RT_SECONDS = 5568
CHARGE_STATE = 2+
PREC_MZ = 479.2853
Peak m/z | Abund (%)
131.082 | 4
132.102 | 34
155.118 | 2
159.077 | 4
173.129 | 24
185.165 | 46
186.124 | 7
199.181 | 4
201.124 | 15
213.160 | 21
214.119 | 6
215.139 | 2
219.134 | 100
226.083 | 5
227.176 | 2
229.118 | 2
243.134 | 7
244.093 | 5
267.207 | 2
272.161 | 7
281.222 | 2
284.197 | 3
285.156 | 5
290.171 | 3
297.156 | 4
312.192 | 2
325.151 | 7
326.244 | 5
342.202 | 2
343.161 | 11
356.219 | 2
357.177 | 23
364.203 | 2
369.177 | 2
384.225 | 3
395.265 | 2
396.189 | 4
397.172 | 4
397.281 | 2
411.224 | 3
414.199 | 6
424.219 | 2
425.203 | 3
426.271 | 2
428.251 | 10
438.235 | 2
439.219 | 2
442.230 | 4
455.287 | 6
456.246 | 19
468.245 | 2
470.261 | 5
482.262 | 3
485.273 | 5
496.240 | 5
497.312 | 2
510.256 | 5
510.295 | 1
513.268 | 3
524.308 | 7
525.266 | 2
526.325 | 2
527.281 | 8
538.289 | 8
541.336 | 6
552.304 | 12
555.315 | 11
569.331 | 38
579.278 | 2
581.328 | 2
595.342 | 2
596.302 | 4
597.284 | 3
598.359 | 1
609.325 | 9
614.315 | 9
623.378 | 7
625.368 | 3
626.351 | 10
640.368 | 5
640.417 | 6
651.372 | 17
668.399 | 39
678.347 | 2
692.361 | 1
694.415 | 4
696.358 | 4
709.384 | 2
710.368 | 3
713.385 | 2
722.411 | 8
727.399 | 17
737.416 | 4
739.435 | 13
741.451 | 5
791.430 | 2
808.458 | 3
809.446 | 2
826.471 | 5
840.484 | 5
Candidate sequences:
#1 VLIENVASL (confidence 99%)
Mods: none
Elemental formula: C43H76N10O14
Calculated mass: 956.5542 Da
Precursor error: +1.9 ppm
Share of listed intensity explained: 70%
Backbone bonds with an ion: 7 of 8
Source protein: Glutathione peroxidase 2 (GPX2, P18283)
Position in protein: 31-39
Taxon: Homo sapiens
Order taken from the database: V1-L2
Fragment assignments:
132.102  y1
219.134  y2
290.171  y3
213.160  b2
326.244  b3
455.287  b4
569.331  b5
668.399  b6
739.435  b7
826.471  b8
201.124  y2-H2O
272.161  y3-H2O
485.273  y5-H2O
614.315  y6-H2O
727.399  y7-H2O
840.484  y8-H2O
552.304  b5-NH3
651.372  b6-NH3
722.411  b7-NH3
808.458  b8-H2O
809.446  b8-NH3
185.165  a2
541.336  a5
131.082  AS-CO internal
159.077  AS internal
186.124  NV-CO internal
199.181  LI-CO internal
214.119  NV internal
215.139  IE-CO internal
226.083  EN-H2O internal
227.176  LI internal
243.134  IE internal
244.093  EN internal
285.156  NVA internal
325.151  ENV-H2O internal
343.161  ENV internal
356.219  LIE internal
357.177  IEN internal
414.199  ENVA internal
456.246  IENV internal
470.261  LIEN internal

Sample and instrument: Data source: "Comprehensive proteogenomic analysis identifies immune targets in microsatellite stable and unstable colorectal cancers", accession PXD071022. The sample derives from Homo sapiens. Frozen tumour tissue was homogenised and lysed in CHAPS. MHC I complexes were immunoprecipitated with W6/32, eluted with acid and peptides desalted on C18 stage tips. Runs used a nanoLC Aurora 25 cm C18 column with a 106 min gradient on an Orbitrap Ascend in DDA mode. Recorded for this sample: material: primary tumor tissue (colon); clinical group: colorectal signet ring cell carcinoma; extract: HLA class I peptides (W6/32 immunoprecipitation). No protease digestion was performed before the peptides were measured. MS used: Orbitrap Ascend.